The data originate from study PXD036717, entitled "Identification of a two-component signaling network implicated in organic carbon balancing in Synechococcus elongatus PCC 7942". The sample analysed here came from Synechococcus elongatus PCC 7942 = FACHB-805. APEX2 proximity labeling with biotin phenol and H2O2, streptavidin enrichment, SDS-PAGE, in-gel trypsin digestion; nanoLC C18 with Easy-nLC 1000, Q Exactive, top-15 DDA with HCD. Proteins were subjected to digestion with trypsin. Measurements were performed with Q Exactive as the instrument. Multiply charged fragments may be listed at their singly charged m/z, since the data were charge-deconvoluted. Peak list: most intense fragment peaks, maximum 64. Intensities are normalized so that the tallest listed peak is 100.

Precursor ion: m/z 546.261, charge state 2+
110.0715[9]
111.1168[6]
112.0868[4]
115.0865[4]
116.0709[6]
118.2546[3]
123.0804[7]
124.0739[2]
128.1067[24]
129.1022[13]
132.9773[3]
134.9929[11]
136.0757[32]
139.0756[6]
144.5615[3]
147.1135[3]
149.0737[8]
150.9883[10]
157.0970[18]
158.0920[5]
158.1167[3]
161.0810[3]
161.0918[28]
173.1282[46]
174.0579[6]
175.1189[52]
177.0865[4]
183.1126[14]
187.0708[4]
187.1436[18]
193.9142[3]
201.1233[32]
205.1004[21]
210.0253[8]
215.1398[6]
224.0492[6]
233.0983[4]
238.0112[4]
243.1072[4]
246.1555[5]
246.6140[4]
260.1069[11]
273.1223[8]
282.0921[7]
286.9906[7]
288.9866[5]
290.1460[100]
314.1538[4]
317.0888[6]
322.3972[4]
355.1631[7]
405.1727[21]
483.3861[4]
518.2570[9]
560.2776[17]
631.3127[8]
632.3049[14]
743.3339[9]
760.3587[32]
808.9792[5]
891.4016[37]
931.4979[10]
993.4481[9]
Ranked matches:
* VTMQNLN[Deamidated]DR | high
Modifications: deamidation on N7; Calculated monoisotopic mass: 1090.5077 Da; Explained intensity: 51%; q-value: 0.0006; Observed mass: 1090.507 Da
What each peak is:
112.09  imm R-NH3
158.09  y1-NH3
173.13  a2
175.12  y1
183.11  b2-H2O
201.12  b2
243.11  internal QN
260.11  internal MQ
273.12  y2-NH3
290.15  y2
314.15  b3-H2O
405.17  y3
518.26  y4
632.30  y5
743.33  y6-NH3
760.36  y6
891.40  y7